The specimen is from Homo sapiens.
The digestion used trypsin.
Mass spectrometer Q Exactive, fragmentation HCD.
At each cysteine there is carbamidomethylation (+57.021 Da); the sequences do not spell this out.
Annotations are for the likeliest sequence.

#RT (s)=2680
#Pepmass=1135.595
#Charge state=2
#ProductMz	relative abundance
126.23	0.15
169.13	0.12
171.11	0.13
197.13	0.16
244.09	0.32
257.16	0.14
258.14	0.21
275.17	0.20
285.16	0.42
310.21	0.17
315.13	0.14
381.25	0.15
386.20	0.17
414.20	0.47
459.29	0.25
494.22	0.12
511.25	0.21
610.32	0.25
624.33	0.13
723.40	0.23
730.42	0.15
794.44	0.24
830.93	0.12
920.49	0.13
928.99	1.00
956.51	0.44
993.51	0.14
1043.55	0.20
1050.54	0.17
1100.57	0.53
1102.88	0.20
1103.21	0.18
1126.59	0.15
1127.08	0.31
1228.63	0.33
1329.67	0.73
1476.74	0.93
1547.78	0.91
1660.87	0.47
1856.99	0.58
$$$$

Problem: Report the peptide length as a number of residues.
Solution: Residue count: 21.

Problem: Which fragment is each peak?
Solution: y(2) at 275.17; y(4) at 459.29; y(6) at 730.42; y(8) at 956.51; y(9) at 1043.55; y(10) at 1100.57; y(11) at 1228.63; y(12) at 1329.67; y(13) at 1476.74; y(14) at 1547.78; y(15) at 1660.87; y(15)^2 at 830.93; y(17) at 1856.99; y(17)^2 at 928.99; y(18)^2 at 993.51; y(19)^2 at 1050.54; b(2) at 171.11; b(3) at 285.16; b(4) at 414.20; b(5) at 511.25; b(6) at 610.32; b(7) at 723.40; b(8) at 794.44; y(2)-17 at 258.14; y(17)-17^2 at 920.49; b(5)-17 at 494.22; a(3) at 257.16; a(4) at 386.20; precursor-18^2 at 1126.59; precursor-17^2 at 1127.08; int(PV-28) at 169.13; int(PV) at 197.13; int(NE) at 244.09; int(PVL) at 310.21; int(ANE) at 315.13; int(PVLA) at 381.25

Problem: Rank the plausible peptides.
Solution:
- VANEPVLAFTQGSPERDALQK [0.99]

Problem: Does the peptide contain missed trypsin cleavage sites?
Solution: Yes, 1; the enzyme did not cut after R16.